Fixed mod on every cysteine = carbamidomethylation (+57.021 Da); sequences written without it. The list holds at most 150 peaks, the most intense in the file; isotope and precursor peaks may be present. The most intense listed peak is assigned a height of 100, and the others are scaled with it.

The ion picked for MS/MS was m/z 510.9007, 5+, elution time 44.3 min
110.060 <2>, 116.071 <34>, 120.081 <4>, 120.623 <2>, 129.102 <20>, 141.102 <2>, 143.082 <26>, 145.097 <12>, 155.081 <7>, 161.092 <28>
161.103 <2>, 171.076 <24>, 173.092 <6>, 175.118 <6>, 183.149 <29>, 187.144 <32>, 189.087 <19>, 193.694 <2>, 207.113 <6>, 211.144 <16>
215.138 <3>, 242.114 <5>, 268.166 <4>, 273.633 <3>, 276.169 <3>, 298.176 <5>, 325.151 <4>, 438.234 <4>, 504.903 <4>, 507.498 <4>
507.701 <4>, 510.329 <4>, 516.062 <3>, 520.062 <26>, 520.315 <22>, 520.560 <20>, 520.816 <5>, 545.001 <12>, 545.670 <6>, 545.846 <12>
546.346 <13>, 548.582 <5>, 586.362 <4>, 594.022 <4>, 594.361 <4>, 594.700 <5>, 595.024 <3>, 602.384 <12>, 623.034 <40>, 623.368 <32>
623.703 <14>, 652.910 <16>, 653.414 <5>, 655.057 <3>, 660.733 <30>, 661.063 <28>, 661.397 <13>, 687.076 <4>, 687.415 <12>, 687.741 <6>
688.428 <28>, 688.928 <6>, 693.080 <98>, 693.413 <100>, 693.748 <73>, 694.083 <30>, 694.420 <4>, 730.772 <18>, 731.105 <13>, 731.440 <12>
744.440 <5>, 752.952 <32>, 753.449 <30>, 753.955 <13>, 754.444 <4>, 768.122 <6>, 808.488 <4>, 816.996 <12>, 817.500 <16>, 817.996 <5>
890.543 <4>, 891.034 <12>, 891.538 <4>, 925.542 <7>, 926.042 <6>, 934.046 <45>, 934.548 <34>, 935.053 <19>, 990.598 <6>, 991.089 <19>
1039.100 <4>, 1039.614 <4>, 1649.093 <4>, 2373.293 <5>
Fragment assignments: 175.118 = y1 +R, 276.169 = y2 +T, 545.846 = y9++, 602.384 = y10++ +L, 652.910 = y11++ +T, 688.428 = y12++ +A, 752.952 = y13++ +E, 816.996 = y14++ +K, 545.001 = y14+++, 890.543 = y15++ +F, 594.022 = y15+++, 934.046 = y16++ +S, 623.034 = y16+++, 990.598 = y17++ +L, 660.733 = y17+++, 693.080 = y18+++ +P, 730.772 = y19+++ +L, 189.087 = b2 +ST, 744.440 = y13-NH3++, 808.488 = y14-NH3++, 925.542 = y16-NH3++, 171.076 = b2-H2O, 242.114 = b3-H2O, 161.092 = a2, 507.498 = prec-NH3^5, 145.097 = int. TA-CO, 155.081 = int. TA-H2O, 173.092 = int. TA, 183.149 = int. LP-CO, 187.144 = int. TL-CO, 211.144 = int. LP, 215.138 = int. TL, 298.176 = int. PLS, 120.081 = immonium F, 507.701 = prec-NH3^5 isotope, 546.346 = y9++ isotope, 594.361 = y15+++ isotope, 594.700 = y15+++ 2nd isotope, 623.368 = y16+++ isotope, 623.703 = y16+++ 2nd isotope, 653.414 = y11++ isotope, 661.063 = y17+++ isotope, 661.397 = y17+++ 2nd isotope, 688.928 = y12++ isotope, 693.413 = y18+++ isotope, 693.748 = y18+++ 2nd isotope, 694.083 = y18+++ 3rd isotope, 731.105 = y19+++ isotope, 731.440 = y19+++ 2nd isotope, 753.449 = y13++ isotope, 753.955 = y13++ 2nd isotope, 817.500 = y14++ isotope, 817.996 = y14++ 2nd isotope, 926.042 = y16-NH3++ isotope, 934.548 = y16++ isotope, 935.053 = y16++ 2nd isotope
Putative peptide: STATLPLSFKEATLAKRFALKTR (99%)
Modified residues: none | Molecular formula: C116H196N32O32 | Calculated monoisotopic mass: 2549.4693 Da | Precursor mass error: -0.9 ppm | From protein: Muscarinic acetylcholine receptor M3 (CHRM3, P20309) | Position in protein: 450-472 | Precursor neutral mass: 2549.467 Da | Stretches of unproven order: S1-T2, A3-T4, A15-K21

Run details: The sample under study is from Homo sapiens. The peptides come from proteins digested with trypsin. Fragmentation used: HCD.